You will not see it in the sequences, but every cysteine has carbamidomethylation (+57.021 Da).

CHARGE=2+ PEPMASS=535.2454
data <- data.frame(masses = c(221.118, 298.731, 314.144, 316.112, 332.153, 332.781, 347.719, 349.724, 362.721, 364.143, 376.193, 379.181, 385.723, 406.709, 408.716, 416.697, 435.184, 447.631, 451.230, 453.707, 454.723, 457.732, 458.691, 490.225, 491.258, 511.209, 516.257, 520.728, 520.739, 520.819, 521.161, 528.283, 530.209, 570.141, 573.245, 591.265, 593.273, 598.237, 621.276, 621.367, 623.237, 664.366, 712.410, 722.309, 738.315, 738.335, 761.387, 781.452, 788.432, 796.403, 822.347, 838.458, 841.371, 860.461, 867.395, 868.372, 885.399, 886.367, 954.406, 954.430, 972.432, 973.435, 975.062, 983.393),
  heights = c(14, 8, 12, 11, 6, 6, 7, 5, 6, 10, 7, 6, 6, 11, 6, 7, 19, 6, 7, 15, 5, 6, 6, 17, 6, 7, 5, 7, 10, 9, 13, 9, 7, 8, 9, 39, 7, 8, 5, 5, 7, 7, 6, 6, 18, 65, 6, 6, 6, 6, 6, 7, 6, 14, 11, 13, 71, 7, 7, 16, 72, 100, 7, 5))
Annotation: {"490.225": "y4", "591.265": "y5 +T", "738.335": "y6 +F", "885.399": "y7 +F", "972.432": "y8 +S", "332.153": "b3 +PSF", "867.395": "y7-18", "868.372": "y7-17", "954.430": "y8-18", "314.144": "b3-18", "316.112": "internal DAE", "364.143": "internal FTD", "435.184": "internal FTDA", "511.209": "internal FFTD"}
First choice: PSFFTDAER (0.99)
Elemental formula: C48H68N12O16
Calculated mass: 1068.4876 Da
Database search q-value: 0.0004
Peptide ends: one end was not made by the enzyme
Order not shown by the fragments: D6-R9

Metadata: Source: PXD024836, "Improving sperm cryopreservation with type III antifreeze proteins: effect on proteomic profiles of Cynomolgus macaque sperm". Sample conditions: organism: Macaca fascicularis; material: sperm. The protease here was trypsin. Instrument used: timsTOF Pro.